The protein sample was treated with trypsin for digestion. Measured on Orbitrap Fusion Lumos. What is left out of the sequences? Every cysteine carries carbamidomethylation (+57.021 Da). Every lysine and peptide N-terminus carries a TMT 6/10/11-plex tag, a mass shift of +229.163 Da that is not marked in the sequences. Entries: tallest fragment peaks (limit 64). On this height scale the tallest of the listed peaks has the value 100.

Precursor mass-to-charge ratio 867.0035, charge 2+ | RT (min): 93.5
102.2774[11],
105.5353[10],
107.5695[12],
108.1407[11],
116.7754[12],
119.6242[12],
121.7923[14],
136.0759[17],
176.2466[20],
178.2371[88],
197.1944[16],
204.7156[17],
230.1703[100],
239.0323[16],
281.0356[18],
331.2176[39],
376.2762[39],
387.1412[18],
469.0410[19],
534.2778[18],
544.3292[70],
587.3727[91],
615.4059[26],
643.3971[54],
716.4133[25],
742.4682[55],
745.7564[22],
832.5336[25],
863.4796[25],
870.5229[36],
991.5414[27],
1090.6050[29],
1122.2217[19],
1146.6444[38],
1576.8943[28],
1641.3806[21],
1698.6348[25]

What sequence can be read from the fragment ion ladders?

From precursor m/z 867.0035 and charge 2+, the neutral mass comes to 1731.992 Da.

For the y series, read from the C-terminus and start from water plus a proton (19.018):
y1 376.2762: +357.2584 = K(+229.16)
y3 587.3727: +211.0965 = a mass that would fit N + P
y4 716.4133: +129.0406 = E
y5 863.4796: +147.0663 = F
y6 991.5414: +128.0618 = Q
y7 1090.6050: +99.0636 = V
Delta (MH+ - last y): 642.39 = a gap (residues unknown)

The b ions, taken from the N-terminus, build up from a proton (1.007):
b1 331.2176: +330.2103 = T with the terminal +229.16
b3 544.3292: +213.1116 = a mass that would fit G + R, or N + V
b4 643.3971: +99.0679 = V
b5 742.4682: +99.0711 = V
b6 870.5229: +128.0547 = Q
b8 1146.6444: +276.1215 = a mass that would fit E + F
Delta mass, final b ion to full peptide (MH+ minus water): 568.34 = a gap (residues unknown)

The steps fix T[213.1116]VVQFE[211.0965]K, where a mass stands for residues that they leave open.

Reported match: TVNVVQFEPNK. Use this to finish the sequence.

VN accounts for the 213.1116 gap (calc. 213.111).
PN accounts for the 211.0965 gap (calc. 211.096).
Total: 1731.993 Da calculated, 1731.992 Da from the precursor.

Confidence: very high
What each peak is: 230.1703 = tag ion | 587.3727 = y3 | 544.3292 = b3 | 742.4682 = b5 | 643.3971 = b4 | 376.2762 = y1 | 331.2176 = b1 | 1146.6444 = b8 | 870.5229 = b6 | 1090.6050 = y7 | 991.5414 = y6 | 615.4059 = a4 | 863.4796 = y5 | 716.4133 = y4